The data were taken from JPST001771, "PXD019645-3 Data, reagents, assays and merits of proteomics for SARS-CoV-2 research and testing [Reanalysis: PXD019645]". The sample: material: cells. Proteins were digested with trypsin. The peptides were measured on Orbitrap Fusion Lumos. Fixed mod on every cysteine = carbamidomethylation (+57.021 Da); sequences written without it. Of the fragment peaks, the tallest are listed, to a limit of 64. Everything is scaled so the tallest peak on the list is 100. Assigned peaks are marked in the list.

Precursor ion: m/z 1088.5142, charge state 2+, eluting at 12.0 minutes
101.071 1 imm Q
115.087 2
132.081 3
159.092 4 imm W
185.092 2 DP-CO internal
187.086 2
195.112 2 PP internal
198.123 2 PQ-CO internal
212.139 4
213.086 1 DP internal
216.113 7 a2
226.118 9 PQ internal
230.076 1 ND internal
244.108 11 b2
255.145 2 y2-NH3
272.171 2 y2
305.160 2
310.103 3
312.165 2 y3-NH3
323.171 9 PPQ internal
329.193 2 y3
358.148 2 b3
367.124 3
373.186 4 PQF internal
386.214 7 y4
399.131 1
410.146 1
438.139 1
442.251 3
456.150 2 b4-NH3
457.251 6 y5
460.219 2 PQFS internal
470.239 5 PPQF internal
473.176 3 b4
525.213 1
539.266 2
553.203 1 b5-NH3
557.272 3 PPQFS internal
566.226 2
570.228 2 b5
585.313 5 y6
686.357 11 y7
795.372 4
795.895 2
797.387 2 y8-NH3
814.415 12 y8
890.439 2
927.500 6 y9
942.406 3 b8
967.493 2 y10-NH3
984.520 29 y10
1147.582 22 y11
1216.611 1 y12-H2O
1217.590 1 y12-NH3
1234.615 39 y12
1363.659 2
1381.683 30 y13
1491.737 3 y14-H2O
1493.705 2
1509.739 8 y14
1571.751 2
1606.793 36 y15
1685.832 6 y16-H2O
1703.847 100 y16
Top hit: GWNDPPQFSYGLQTQAGGPR - secure, 99%
Elemental formula: C97H138N28O30
Mass error: +0.2 ppm
Matched intensity: 90%
Neutral mass: 2175.014 Da